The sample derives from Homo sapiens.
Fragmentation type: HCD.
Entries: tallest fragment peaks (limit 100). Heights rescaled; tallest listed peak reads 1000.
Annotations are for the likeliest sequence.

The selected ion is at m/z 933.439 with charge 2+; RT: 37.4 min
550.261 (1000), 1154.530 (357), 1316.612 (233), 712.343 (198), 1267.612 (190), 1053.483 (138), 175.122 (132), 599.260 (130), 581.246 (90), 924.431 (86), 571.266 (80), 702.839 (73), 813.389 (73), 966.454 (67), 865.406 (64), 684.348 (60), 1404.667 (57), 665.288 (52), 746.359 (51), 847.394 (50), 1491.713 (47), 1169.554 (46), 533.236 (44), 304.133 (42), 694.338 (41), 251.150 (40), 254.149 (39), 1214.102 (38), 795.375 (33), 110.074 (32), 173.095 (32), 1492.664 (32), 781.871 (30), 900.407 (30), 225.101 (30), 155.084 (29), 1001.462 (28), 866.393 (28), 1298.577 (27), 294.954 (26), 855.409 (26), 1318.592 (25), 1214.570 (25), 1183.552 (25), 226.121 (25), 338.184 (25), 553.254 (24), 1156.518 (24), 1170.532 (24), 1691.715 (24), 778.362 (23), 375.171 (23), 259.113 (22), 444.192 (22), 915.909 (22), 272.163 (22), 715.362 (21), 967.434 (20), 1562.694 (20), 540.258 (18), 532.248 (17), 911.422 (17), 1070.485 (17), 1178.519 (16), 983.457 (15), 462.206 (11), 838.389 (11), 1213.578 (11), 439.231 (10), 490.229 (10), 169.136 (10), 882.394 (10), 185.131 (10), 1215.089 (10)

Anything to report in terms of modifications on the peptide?
None to report.

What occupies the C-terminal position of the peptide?
Arginine, R.

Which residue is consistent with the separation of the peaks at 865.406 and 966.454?
It works out to 101.048, which fits threonine (T) (residue mass 101.048).

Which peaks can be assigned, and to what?
175.122 is y1 +R; 550.261 is y4 +PYD; 665.288 is y5 +D; 778.362 is y6 +L; 865.406 is y7 +S; 966.454 is y8 +T; 1053.483 is y9 +S; 1154.530 is y10 +T; 1267.612 is y11 +L; 1404.667 is y12 +H; 702.839 is y12++; 1491.713 is y13 +S; 746.359 is y13++; 781.871 is y14++ +A; 847.394 is y15++ +M; 173.095 is b2 +TA; 304.133 is b3 +M; 375.171 is b4 +A; 462.206 is b5 +S; 599.260 is b6 +H; 712.343 is b7 +L; 813.389 is b8 +T; 900.407 is b9 +S; 1001.462 is b10 +T; 1316.612 is b13 +SLD; 532.248 is y4-H2O; 533.236 is y4-NH3; 838.389 is y15-H2O++; 155.084 is b2-H2O; 444.192 is b5-H2O; 581.246 is b6-H2O; 694.338 is b7-H2O; 795.375 is b8-H2O; 983.457 is b10-H2O; 1070.485 is b11-H2O; 571.266 is a6; 684.348 is a7; 924.431 is precursor-H2O++; 251.150 is HL internal; 338.184 is SHL internal; 439.231 is SHLT internal; 110.074 is imm H

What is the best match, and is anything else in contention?
TAMASHLTSTSLDPYDR (firm, 99%)